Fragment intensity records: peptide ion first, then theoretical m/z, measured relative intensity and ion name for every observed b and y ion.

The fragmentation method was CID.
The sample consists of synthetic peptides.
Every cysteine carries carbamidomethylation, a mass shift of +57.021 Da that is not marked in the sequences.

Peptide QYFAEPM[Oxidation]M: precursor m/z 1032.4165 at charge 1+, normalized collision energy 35
mz:297.09, h:2, assignment:y2
mz:394.15, h:100, assignment:y3
mz:439.20, h:3, assignment:b3
mz:510.23, h:2, assignment:b4
mz:523.19, h:4, assignment:y4
mz:594.23, h:6, assignment:y5
mz:639.28, h:39, assignment:b5
mz:736.33, h:1, assignment:b6
mz:741.29, h:9, assignment:y6
mz:883.37, h:7, assignment:b7
mz:904.36, h:1, assignment:y7

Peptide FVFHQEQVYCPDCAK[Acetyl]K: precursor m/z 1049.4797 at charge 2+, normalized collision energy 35
mz:317.22, h:6, assignment:y2
mz:388.26, h:4, assignment:y3
mz:394.21, h:1, assignment:b3
mz:531.27, h:13, assignment:b4
mz:542.23, h:2, assignment:y8(2+)
mz:548.29, h:43, assignment:y4
mz:659.33, h:23, assignment:b5
mz:663.31, h:3, assignment:y5
mz:760.37, h:100, assignment:y6
mz:788.37, h:24, assignment:b6
mz:852.88, h:55, assignment:y13(2+)
mz:916.43, h:32, assignment:b7
mz:920.40, h:83, assignment:y7
mz:926.41, h:48, assignment:y14(2+)
mz:976.43, h:15, assignment:b15(2+)
mz:1015.50, h:83, assignment:b8
mz:1083.46, h:96, assignment:y8
mz:1178.56, h:72, assignment:b9
mz:1182.53, h:34, assignment:y9
mz:1310.59, h:33, assignment:y10
mz:1338.59, h:76, assignment:b10
mz:1435.65, h:2, assignment:b11
mz:1439.63, h:50, assignment:y11
mz:1550.67, h:53, assignment:b12
mz:1567.69, h:31, assignment:y12
mz:1704.75, h:4, assignment:y13
mz:1710.70, h:6, assignment:b13
mz:1781.74, h:9, assignment:b14
mz:1851.82, h:1, assignment:y14
mz:1951.85, h:4, assignment:b15

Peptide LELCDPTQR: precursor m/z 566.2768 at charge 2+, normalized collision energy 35
mz:175.12, h:3, assignment:y1
mz:243.13, h:50, assignment:b2
mz:303.18, h:2, assignment:y2
mz:356.22, h:16, assignment:b3
mz:388.67, h:13, assignment:y6(2+)
mz:404.23, h:4, assignment:y3
mz:445.21, h:100, assignment:y7(2+)
mz:501.28, h:69, assignment:y4
mz:509.73, h:4, assignment:y8(2+)
mz:516.25, h:14, assignment:b4
mz:616.30, h:62, assignment:y5
mz:631.28, h:30, assignment:b5
mz:776.34, h:72, assignment:y6
mz:829.38, h:2, assignment:b7
mz:889.42, h:88, assignment:y7
mz:957.43, h:6, assignment:b8
mz:1018.46, h:3, assignment:y8

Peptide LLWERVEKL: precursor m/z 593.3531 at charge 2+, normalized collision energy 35
mz:227.18, h:11, assignment:b2
mz:244.66, h:1, assignment:y4(2+)
mz:260.20, h:12, assignment:y2
mz:389.24, h:3, assignment:y3
mz:413.25, h:4, assignment:b3
mz:463.76, h:2, assignment:b7(2+)
mz:480.27, h:70, assignment:y7(2+)
mz:488.31, h:3, assignment:y4
mz:527.81, h:17, assignment:b8(2+)
mz:536.81, h:100, assignment:y8(2+)
mz:542.30, h:6, assignment:b4
mz:644.41, h:14, assignment:y5
mz:698.40, h:7, assignment:b5
mz:773.45, h:15, assignment:y6
mz:797.47, h:14, assignment:b6
mz:926.51, h:57, assignment:b7
mz:959.53, h:50, assignment:y7
mz:1054.60, h:4, assignment:b8
mz:1072.61, h:3, assignment:y8

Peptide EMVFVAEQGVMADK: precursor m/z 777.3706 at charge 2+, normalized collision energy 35
mz:261.09, h:5, assignment:b2
mz:262.14, h:6, assignment:y2
mz:333.18, h:14, assignment:y3
mz:360.16, h:7, assignment:b3
mz:464.22, h:36, assignment:y4
mz:507.23, h:11, assignment:b4
mz:524.26, h:1, assignment:y10(2+)
mz:563.29, h:8, assignment:y5
mz:597.79, h:6, assignment:y11(2+)
mz:606.30, h:23, assignment:b5
mz:620.31, h:33, assignment:y6
mz:647.33, h:10, assignment:y12(2+)
mz:677.33, h:13, assignment:b6
mz:712.85, h:1, assignment:y13(2+)
mz:748.37, h:23, assignment:y7
mz:806.38, h:10, assignment:b7
mz:877.41, h:37, assignment:y8
mz:934.43, h:16, assignment:b8
mz:948.45, h:100, assignment:y9
mz:991.46, h:8, assignment:b9
mz:1047.51, h:34, assignment:y10
mz:1090.52, h:28, assignment:b10
mz:1194.58, h:42, assignment:y11
mz:1221.56, h:18, assignment:b11
mz:1292.60, h:13, assignment:b12
mz:1293.65, h:11, assignment:y12
mz:1407.63, h:8, assignment:b13

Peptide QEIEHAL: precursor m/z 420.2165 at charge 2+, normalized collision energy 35
mz:291.67, h:75, assignment:y5(2+)
mz:340.20, h:62, assignment:y3
mz:354.67, h:50, assignment:b6(2+)
mz:469.24, h:100, assignment:y4
mz:582.32, h:62, assignment:y5

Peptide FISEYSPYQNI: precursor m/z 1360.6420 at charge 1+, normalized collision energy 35
mz:537.27, h:2, assignment:y4
mz:634.32, h:100, assignment:y5
mz:721.35, h:47, assignment:y6
mz:727.33, h:7, assignment:b6
mz:824.38, h:3, assignment:b7
mz:884.41, h:14, assignment:y7
mz:987.45, h:15, assignment:b8
mz:1013.46, h:5, assignment:y8
mz:1100.49, h:25, assignment:y9
mz:1115.50, h:38, assignment:b9
mz:1213.57, h:7, assignment:y10
mz:1229.55, h:50, assignment:b10